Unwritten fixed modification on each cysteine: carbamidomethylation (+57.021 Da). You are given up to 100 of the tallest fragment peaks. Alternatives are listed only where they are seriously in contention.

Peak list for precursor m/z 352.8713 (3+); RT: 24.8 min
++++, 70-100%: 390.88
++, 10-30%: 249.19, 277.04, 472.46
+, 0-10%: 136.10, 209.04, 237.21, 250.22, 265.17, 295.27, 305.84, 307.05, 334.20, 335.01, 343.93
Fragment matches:
305.84	y5^2+
334.20	y6^2+
390.88	y7^2+
472.46	y8^2+
277.04	b2
249.19	a2
Rank 1: LYLGHIGQR - 99%
Mods: none | Molecular formula: C48H77N15O12 | Calculated mass: 1055.5876 Da | Error: +4.2 ppm | Cleavages seen: 4 of 8 | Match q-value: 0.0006 | Source protein: Alanine aminotransferase, putative (TB927.1.3950, Q4GYI2) | Position in protein: 177-185 | Organism: Trypanosoma brucei

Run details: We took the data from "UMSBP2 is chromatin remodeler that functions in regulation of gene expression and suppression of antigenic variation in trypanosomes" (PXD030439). Taxon: Trypanosoma brucei. The digest was prepared with trypsin. MS instrument: LTQ Orbitrap | fragmentation: CID. Fragments were measured at unit resolution, so match them within 0.5 m/z.